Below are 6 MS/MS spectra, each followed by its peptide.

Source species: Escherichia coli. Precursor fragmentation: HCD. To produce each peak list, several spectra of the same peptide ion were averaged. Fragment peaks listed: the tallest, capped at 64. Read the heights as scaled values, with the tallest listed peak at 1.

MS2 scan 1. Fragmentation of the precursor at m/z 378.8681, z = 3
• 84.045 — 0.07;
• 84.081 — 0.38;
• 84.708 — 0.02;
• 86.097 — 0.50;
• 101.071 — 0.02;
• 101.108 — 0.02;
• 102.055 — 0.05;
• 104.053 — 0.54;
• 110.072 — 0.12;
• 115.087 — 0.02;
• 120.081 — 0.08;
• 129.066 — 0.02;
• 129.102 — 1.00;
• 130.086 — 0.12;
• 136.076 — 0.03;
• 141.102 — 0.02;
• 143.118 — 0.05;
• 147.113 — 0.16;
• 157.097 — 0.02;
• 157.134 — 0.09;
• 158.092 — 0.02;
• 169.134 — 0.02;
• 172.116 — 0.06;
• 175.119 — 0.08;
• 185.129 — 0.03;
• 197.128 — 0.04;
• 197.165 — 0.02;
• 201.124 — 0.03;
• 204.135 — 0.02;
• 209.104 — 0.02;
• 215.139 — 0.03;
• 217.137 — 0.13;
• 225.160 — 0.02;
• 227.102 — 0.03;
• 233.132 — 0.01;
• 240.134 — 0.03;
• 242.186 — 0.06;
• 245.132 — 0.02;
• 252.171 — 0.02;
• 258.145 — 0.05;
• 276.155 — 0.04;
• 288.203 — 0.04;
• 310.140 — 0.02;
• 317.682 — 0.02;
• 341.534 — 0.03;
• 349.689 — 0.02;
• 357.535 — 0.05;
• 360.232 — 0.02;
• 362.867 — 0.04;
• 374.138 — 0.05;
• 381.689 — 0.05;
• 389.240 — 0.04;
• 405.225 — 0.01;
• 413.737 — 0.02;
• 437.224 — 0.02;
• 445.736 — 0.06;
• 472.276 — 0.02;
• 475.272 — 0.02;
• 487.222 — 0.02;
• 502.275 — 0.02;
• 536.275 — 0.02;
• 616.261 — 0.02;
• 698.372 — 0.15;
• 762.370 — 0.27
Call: MLKPEM[+15.9949]IEK
Certainty: secure, 99%
Alternative assignments: none in contention
Elemental formula: C49H87N11O15S2
Order taken from the database: P4-E5
Ion assignments: E-H2O immonium 84.045, K-NH3 immonium 84.081, L/I immonium 86.097, K immonium 101.108, E immonium 102.055, M immonium 104.053, y1-H2O 129.102, y1-NH3 130.086, y1 147.113, a2 217.137, b2 245.132, y2-H2O 258.145, y2 276.155, y6-CH4SO^2 349.689, prec-CH4SO^3 357.535, PEM[+15.9949] internal 374.138, y6^2 381.689, y3 389.240, y7-CH4SO^2 413.737, y7-NH3^2 437.224, y7^2 445.736, y4-CH4SO 472.276, PEM[+15.9949]I internal 487.222, y8^2 502.275, y4 536.275, PEM[+15.9949]IE internal 616.261, y6-CH4SO 698.372, y6 762.370

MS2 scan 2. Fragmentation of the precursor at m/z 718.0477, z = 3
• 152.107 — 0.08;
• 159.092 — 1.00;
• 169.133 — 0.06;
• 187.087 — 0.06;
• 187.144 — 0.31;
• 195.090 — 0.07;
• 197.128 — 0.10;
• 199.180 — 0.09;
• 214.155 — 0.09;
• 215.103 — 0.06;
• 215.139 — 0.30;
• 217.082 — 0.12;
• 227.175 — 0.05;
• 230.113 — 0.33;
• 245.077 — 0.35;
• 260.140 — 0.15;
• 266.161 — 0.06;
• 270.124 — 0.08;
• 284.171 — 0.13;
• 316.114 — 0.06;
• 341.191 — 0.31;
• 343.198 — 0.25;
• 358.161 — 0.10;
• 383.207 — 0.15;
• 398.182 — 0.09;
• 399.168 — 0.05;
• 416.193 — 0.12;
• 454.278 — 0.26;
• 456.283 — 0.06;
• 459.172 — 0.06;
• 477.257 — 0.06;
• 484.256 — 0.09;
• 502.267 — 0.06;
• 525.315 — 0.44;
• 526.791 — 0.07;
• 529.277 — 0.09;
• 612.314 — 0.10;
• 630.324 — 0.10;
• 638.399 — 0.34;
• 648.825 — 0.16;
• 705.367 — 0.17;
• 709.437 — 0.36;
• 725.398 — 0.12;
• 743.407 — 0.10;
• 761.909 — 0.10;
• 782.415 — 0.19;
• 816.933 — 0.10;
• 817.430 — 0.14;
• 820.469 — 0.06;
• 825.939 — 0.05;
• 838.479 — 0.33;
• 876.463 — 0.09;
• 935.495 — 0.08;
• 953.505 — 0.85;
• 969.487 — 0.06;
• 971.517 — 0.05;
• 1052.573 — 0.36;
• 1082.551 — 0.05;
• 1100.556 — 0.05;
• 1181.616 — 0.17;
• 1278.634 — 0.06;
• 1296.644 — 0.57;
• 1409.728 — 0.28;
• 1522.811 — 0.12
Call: LTWTQLLDEVDEALALGHK
Certainty: secure, 99%
Alternative assignments: none in contention
Elemental formula: C97H154N24O31
Order taken from the database: L1-T2, H18-K19
Ion assignments: W immonium 159.092, a2 187.144, GH internal 195.090, b2-H2O 197.128, LL-CO internal 199.180, VD internal 215.103, b2 215.139, DE-CO internal 217.082, LL internal 227.175, TQ internal 230.113, DE internal 245.077, y2-H2O 266.161, y2 284.171, DEA internal 316.114, y3 341.191, TQL internal 343.198, LDE internal 358.161, b3-H2O 383.207, WTQ-H2O internal 398.182, WTQ internal 416.193, y4 454.278, TQLL internal 456.283, DEVD internal 459.172, y9^2 477.257, b4-H2O 484.256, b4 502.267, y5 525.315, y10^2 526.791, WTQL internal 529.277, b5-H2O 612.314, b5 630.324, y6 638.399, y12^2 648.825, y13^2 705.367, y7 709.437, b6-H2O 725.398, b6 743.407, y14^2 761.909, y15-H2O^2 816.933, y15-NH3^2 817.430, y8-H2O 820.469, y15^2 825.939, y8 838.479, y16^2 876.463, y9-H2O 935.495, y9 953.505, b8 971.517, y10 1052.573, b9-H2O 1082.551, b9 1100.556, y11 1181.616, y12-H2O 1278.634, y12 1296.644, y13 1409.728, y14 1522.811

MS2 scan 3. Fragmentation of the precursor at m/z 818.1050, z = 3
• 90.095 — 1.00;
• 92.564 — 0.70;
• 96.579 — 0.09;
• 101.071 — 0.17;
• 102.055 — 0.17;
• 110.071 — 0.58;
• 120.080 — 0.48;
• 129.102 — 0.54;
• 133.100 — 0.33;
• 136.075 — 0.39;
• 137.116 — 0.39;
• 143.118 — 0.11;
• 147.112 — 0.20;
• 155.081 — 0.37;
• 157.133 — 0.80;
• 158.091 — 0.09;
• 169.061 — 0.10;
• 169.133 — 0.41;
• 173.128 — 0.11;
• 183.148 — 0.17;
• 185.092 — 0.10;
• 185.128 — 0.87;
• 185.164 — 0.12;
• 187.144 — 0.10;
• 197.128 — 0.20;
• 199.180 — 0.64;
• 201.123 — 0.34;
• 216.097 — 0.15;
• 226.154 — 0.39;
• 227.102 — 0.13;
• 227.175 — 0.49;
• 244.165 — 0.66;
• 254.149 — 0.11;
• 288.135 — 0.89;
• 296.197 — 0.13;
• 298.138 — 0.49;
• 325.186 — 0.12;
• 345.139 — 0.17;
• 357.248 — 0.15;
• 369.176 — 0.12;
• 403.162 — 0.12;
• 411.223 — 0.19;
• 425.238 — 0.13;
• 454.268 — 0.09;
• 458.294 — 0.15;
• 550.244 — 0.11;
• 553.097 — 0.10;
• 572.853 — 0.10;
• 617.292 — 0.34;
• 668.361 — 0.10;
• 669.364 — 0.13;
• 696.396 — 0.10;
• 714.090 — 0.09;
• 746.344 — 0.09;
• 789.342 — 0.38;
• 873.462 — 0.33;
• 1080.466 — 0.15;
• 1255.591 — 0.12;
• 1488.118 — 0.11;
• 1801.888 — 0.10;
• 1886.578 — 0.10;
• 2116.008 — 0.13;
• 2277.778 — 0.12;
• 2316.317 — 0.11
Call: LLIDICGGEAGPVIDITNEATLPK
Certainty: probable, 90%
Alternative assignments: none in contention
Elemental formula: C108H182N26O36S
Order taken from the database: I3-I16, T17-A20
Ion assignments: E immonium 102.055, y1-H2O 129.102, y1 147.112, a2 199.180, y2-H2O 226.154, b2 227.175, y2 244.165, y3 357.248, y4 458.294, y8 873.462

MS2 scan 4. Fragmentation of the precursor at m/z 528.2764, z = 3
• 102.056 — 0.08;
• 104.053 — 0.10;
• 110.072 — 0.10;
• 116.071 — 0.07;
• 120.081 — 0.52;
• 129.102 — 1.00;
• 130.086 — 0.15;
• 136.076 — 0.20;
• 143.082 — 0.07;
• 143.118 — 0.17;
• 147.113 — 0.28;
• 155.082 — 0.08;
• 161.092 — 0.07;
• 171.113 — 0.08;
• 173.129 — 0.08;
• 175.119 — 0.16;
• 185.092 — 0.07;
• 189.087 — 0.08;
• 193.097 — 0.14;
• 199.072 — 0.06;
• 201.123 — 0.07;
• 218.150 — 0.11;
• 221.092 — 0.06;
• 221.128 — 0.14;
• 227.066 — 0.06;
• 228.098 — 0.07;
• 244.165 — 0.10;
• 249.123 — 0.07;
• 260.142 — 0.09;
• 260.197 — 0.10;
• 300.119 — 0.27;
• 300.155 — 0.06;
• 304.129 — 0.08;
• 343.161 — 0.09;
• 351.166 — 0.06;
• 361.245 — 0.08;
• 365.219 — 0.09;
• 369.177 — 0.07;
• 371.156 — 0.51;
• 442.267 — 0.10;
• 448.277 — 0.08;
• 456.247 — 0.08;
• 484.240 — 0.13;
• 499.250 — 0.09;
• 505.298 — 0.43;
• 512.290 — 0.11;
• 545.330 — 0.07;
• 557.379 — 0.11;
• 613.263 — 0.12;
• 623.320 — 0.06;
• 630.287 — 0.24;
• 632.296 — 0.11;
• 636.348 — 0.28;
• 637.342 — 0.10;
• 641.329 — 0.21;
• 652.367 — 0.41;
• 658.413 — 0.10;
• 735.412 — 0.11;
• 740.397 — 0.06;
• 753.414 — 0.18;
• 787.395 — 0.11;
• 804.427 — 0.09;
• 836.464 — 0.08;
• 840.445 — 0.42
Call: MKPSDAISTFGSTLK
Certainty: secure, 99%
Alternative assignments: none in contention
Elemental formula: C69H115N17O23S
Order taken from the database: M1-K2, P3-A6
Ion assignments: M immonium 104.053, F immonium 120.081, y1-H2O 129.102, y1-NH3 130.086, y1 147.113, b2 260.142, y2 260.197, PSD internal 300.119, DAI internal 300.155, y3 361.245, PSDA internal 371.156, y4 448.277, PSDAI internal 484.240, y5 505.298, b6-NH3 613.263, b6 630.287, y6 652.367, y7 753.414, y8 840.445

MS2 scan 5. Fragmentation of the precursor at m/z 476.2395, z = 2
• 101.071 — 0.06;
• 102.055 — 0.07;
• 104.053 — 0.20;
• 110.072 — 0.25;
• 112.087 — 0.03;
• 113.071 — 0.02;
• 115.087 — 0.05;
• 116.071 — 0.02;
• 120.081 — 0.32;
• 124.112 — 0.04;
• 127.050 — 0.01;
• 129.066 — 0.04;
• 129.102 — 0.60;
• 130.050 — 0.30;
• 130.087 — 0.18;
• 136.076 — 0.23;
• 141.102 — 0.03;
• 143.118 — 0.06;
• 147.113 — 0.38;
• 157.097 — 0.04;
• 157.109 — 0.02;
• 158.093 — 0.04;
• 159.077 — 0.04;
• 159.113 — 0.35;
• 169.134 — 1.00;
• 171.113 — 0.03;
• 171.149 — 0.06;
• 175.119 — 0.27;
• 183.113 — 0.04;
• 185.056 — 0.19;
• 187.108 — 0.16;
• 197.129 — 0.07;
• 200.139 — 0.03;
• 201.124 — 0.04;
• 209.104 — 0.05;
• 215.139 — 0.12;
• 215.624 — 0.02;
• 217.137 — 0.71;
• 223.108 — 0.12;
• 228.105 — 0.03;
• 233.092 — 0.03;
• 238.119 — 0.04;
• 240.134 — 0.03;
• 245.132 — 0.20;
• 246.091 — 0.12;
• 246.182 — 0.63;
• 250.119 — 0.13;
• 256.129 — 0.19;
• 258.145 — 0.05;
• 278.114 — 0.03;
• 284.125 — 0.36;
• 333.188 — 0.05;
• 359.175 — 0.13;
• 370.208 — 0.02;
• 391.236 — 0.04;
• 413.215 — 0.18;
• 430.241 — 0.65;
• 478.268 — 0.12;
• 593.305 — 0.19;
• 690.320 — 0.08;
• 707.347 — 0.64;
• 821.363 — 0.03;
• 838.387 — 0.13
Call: LMNYPGTR
Certainty: secure, 99%
Alternative assignments: none in contention
Elemental formula: C41H66N12O12S
Order taken from the database: G6-T7
Ion assignments: M immonium 104.053, R-NH3 immonium 112.087, Y immonium 136.076, y1-H2O 157.109, y1-NH3 158.093, y1 175.119, y4^2 215.624, a2 217.137, PGT-H2O internal 238.119, b2 245.132, PGT internal 256.129, y3 333.188, b3 359.175, y4-NH3 413.215, y4 430.241, y5 593.305, y6-NH3 690.320, y6 707.347, y7-NH3 821.363, y7 838.387

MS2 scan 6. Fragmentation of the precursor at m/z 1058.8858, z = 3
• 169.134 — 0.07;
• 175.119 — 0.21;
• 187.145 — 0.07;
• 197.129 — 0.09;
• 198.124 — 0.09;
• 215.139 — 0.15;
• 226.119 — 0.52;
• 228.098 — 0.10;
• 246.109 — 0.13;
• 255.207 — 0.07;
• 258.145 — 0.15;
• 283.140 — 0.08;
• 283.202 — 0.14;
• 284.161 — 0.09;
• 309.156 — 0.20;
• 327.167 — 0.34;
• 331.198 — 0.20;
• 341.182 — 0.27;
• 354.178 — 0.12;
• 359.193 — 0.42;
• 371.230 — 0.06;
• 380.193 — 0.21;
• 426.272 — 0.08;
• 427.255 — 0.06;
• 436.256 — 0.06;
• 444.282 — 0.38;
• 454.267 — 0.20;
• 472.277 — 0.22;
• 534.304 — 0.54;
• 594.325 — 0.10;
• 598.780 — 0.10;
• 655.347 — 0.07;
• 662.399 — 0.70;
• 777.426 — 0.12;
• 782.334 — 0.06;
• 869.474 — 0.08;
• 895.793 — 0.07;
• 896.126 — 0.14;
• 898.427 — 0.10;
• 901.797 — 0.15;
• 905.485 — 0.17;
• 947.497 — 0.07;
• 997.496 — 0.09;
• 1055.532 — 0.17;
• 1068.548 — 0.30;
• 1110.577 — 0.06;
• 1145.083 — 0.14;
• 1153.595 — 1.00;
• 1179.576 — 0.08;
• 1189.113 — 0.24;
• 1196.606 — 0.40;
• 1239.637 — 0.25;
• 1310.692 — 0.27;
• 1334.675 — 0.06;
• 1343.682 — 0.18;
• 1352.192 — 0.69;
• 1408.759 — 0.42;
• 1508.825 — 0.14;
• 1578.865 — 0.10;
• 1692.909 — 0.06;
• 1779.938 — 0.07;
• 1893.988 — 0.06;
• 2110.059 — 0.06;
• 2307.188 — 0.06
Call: LTSGLPQTAPVSENSNAVVIQYQDKPYVR
Certainty: secure, 99%
Alternative assignments: none in contention
Elemental formula: C140H224N38O46
Order taken from the database: L1-T2, S3-G4, P6-Q7, P10-V11, S12-E13, A17-V18, P26-V28
Ion assignments: y1 175.119, a2 187.145, b2-H2O 197.129, PQ-CO internal 198.124, b2 215.139, PQ internal 226.119, TSG-H2O internal 228.098, TSG internal 246.109, SGL internal 258.145, b3-H2O 284.161, PQT-H2O internal 309.156, PQT internal 327.167, a4 331.198, b4-H2O 341.182, b4 359.193, a5 444.282, b5-H2O 454.267, b5 472.277, y4 534.304, PQTAPV internal 594.325, y10^2 655.347, y5 662.399, y6 777.426, b9 869.474, y7 905.485, y16^2 947.497, y18^2 1055.532, y8 1068.548, y20-NH3^2 1145.083, y20^2 1153.595, y9-NH3 1179.576, y21^2 1189.113, y9 1196.606, y22^2 1239.637, y24-NH3^2 1343.682, y24^2 1352.192, y11 1408.759, y13 1578.865, y14 1692.909, y15 1779.938, y16 1893.988, y18 2110.059